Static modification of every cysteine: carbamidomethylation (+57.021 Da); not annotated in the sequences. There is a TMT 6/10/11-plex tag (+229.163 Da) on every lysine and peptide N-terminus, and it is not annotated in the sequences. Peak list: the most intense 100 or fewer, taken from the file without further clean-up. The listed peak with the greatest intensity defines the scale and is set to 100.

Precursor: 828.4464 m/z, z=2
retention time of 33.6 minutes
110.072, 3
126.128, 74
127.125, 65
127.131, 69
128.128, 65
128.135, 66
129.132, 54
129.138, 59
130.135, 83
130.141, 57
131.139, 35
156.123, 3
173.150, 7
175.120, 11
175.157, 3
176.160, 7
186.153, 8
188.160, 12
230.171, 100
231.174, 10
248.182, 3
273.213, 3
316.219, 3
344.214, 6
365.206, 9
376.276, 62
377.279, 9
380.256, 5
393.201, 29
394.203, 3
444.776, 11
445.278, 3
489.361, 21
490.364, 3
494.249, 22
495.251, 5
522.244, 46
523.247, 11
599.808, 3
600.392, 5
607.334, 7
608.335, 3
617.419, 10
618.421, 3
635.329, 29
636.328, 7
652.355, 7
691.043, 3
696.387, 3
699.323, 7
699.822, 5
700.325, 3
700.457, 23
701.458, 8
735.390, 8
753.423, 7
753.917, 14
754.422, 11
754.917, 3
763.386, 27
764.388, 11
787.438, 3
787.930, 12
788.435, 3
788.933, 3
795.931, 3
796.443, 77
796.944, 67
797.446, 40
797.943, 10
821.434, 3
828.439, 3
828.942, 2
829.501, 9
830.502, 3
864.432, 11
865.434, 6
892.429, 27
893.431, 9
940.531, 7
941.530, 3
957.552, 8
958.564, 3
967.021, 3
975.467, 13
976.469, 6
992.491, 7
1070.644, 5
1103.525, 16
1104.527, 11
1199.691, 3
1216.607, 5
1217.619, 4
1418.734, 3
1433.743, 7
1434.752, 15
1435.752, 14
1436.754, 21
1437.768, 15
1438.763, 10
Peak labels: y1 376.276 | y2 489.361 | y3 617.419 | b1 393.201 | b2 522.244 | b3 635.329 | b4 763.386 | b5 892.429 | y3-17 600.392 | y4-64 700.457 | y5-64 829.501 | y6-64 957.552 | y7-64 1070.644 | y8-64 1199.691 | b6-64 975.467 | b7-64 1103.525 | b8-64 1216.607 | a1 365.206 | a2 494.249 | a3 607.334 | a4 735.390 | a5 864.432 | parent-64^2+ 796.443 | parent^2+ 828.439 | tag ion 230.171 | reporter 126.128 | reporter 127.125 | reporter 127.131 | reporter 128.128 | reporter 128.135 | reporter 129.132 | reporter 129.138 | reporter 130.135 | reporter 130.141 | reporter 131.139 | tag ion iso1 231.174 | y1 iso1 377.279 | b1 iso1 394.203 | y2 iso1 490.364 | a2 iso1 495.251 | b2 iso1 523.247 | a3 iso1 608.335 | y3 iso1 618.421 | b3 iso1 636.328 | y4-64 iso1 701.458 | b4 iso1 764.388 | parent-64^2+ iso1 796.944 | parent-64^2+ iso2 797.446 | parent-64^2+ iso3 797.943 | parent^2+ iso1 828.942 | y5-64 iso1 830.502 | a5 iso1 865.434 | b5 iso1 893.431 | b6-64 iso1 976.469 | b7-64 iso1 1104.527 | b8-64 iso1 1217.619
Rank 1: M(diox)ELQEM(ox)QLK
Match probability: 0.90
Modifications: dioxidation on M1 and oxidation on M6; Formula: C64[13C]8H124N14[15N]2O23S2; Theoretical neutral mass: 1654.8676 Da; Error: +6.4 ppm; Explained intensity: 83%; Bonds covered: 8 of 8; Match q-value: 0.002; Source protein: Tropomyosin beta chain (Tpm2, P58774); Precursor neutral mass: 1654.878 Da; Order not shown by the fragments: none

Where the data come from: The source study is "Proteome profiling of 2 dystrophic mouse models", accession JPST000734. The sample is from Mus musculus. Sample conditions: strain: C57BL/6 background; material: tibialis anterior muscle; health: mixed: healthy and Duchenne muscular dystrophy models; time: 80 weeks of age; multiplexed genotypes: wild type, mdx, mdx52 (3 mice each); fraction: IEF fraction 58. Proteolysis was carried out with trypsin. Acquisition details: instrument Q Exactive, fragmentation HCD.